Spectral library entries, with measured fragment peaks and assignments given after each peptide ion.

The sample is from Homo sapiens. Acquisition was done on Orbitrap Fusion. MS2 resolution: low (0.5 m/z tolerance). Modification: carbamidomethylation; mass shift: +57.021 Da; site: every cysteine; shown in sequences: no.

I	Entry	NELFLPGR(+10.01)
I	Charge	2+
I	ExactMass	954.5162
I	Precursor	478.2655
101.16: 3
102.07: 17
110.10: 11
120.10: 26 = immonium F
122.13: 3
129.09: 7
130.16: 3
133.08: 5
136.10: 8
137.11: 10
143.14: 6
147.15: 4
155.13: 8
157.07: 9
159.05: 2
166.07: 3
167.11: 7 = y1-H2O
171.09: 11
173.08: 7
175.12: 3
179.11: 3
181.06: 10
182.04: 3
183.17: 3
184.19: 3
185.10: 40 = y1
187.13: 5
197.11: 5
198.14: 6
199.09: 18
200.13: 3
207.12: 3
209.11: 3
211.13: 3
213.12: 2
215.13: 7
216.10: 52 = a2
217.12: 7
224.14: 5 = y2-H2O
225.11: 5 = y2-NH3
226.10: 25 = b2-H2O
227.10: 8
228.16: 3
233.19: 13
234.18: 3
235.15: 2
242.21: 4 = y2
243.21: 4
244.11: 54 = b2
245.11: 7
251.16: 3
252.11: 4
253.10: 5
261.12: 8
262.09: 2
276.19: 8
286.19: 3
293.15: 4
294.18: 4
295.10: 4
298.21: 11
299.14: 3
301.14: 3
303.13: 3
310.20: 2
311.20: 3
312.16: 5
320.17: 4
321.16: 50 = y3-H2O
322.20: 8
323.14: 6
329.20: 3 = a3
338.22: 6
339.23: 73 = y3
340.15: 13
341.14: 2
357.16: 22 = b3
358.11: 6 = b3 M+1
361.78: 4
372.16: 4
397.28: 3
400.16: 5
414.24: 3
426.34: 4
434.27: 9 = y4-H2O
451.26: 3
452.29: 44 = y4
453.21: 8 = y4 M+1
467.24: 4
567.33: 2
581.37: 3
598.36: 7
599.35: 100 = y5
600.36: 26 = y5 M+1
711.68: 6
712.42: 61 = y6
713.38: 22 = y6 M+1
841.40: 3 = y7
851.41: 15
852.42: 7
ID confidence: near certain

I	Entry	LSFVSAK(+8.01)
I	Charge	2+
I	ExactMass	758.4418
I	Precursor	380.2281
84.22: 1
86.13: 100
87.07: 6
90.11: 8
101.15: 2
104.10: 2
110.06: 3
120.08: 42 = immonium F
121.09: 3
125.13: 3
128.11: 2
129.12: 1
130.04: 2
131.06: 2
132.11: 1
136.07: 3
137.07: 24 = y1-H2O
143.16: 1
155.12: 23 = y1
156.05: 2
157.01: 1
158.05: 1
159.03: 4
169.04: 2
170.07: 1
173.11: 14 = a2
174.05: 1
175.07: 2
183.09: 3 = b2-H2O
185.16: 2
187.10: 7
199.08: 2
200.12: 1
201.10: 5 = b2
207.10: 16 = y4++
208.14: 5
215.18: 2
217.08: 1
219.12: 13
220.13: 1
226.15: 15 = y2
227.12: 1
230.11: 1
231.06: 1
234.20: 2
235.10: 17
236.13: 2
240.07: 2
243.09: 1
245.07: 1
247.09: 4
254.22: 3
260.04: 3
261.08: 1
278.04: 1
289.13: 1
295.12: 2 = y3-H2O
312.23: 2
313.19: 31 = y3
314.18: 3
316.15: 5
317.13: 1
318.10: 1
330.15: 1
334.15: 7
335.05: 1
347.26: 1
357.07: 1
359.16: 2
364.16: 1
375.12: 3
394.17: 2
403.18: 3
412.26: 10 = y4
413.19: 2 = y4 M+1
421.22: 2
474.20: 1
504.22: 1
513.29: 2
514.28: 1
559.29: 7 = y5
560.28: 2 = y5 M+1
628.39: 2
645.30: 1
646.35: 10 = y6
647.29: 3 = y6 M+1
ID confidence: near certain

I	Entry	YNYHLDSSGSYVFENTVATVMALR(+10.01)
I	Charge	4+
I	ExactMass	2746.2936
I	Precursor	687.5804
173.07: 15
185.08: 21 = y1
187.03: 20
188.08: 8
198.04: 7
201.06: 8
215.02: 8
216.03: 13
217.03: 7
219.11: 34
223.10: 7
235.12: 7
245.05: 8
247.12: 6
249.13: 11
251.01: 11
277.09: 17
278.11: 8
280.11: 7
282.13: 11
288.16: 8
298.16: 6 = y2
309.11: 6
327.16: 8
332.12: 9
358.14: 7
366.14: 7
369.24: 16 = y3
391.16: 8
426.43: 6
466.02: 6
473.18: 7
474.24: 14
482.23: 7 = y4-H2O
492.22: 6
500.27: 46 = y4
501.23: 19 = y4 M+1
532.28: 9
533.20: 6
545.19: 6
550.26: 8 = a4
553.92: 11
563.27: 8
578.31: 10 = b4
579.35: 9
599.36: 24 = y5
600.31: 7 = y5 M+1
621.43: 11
644.38: 10 = b11++
647.28: 7
679.59: 7
691.30: 8 = b5
694.41: 7
695.42: 6
700.37: 41 = y6
701.39: 17 = y6 M+1
731.49: 12
753.42: 15 = y7-H2O
754.48: 9 = y7-H2O M+1
770.51: 10
771.46: 100 = y7
772.36: 38 = y7 M+1
773.30: 17
781.51: 9
806.38: 10 = b6
807.39: 7
828.40: 11
829.33: 7
870.50: 20 = y8
871.41: 14 = y8 M+1
893.39: 6 = b7
894.45: 7
930.50: 8
931.46: 6
959.76: 11
971.51: 8 = y9
972.50: 8
981.43: 6
1009.45: 10 = a9
1010.45: 8
1019.36: 6 = b9-H2O
1045.52: 6
1068.47: 6
1085.55: 12 = y10
1086.54: 6 = y10 M+1
1106.45: 25 = b10-H2O
1107.40: 17
1108.41: 7
1124.47: 19 = b10
1125.40: 13 = b10 M+1
1156.50: 8
1157.49: 7
1269.42: 13 = b11-H2O
1270.41: 13 = b11-NH3
1271.50: 7 = b11-NH3 M+1
1287.45: 19 = b11
1288.46: 13 = b11 M+1
1289.52: 6
1386.50: 18 = b12
1387.48: 13 = b12 M+1
ID confidence: near certain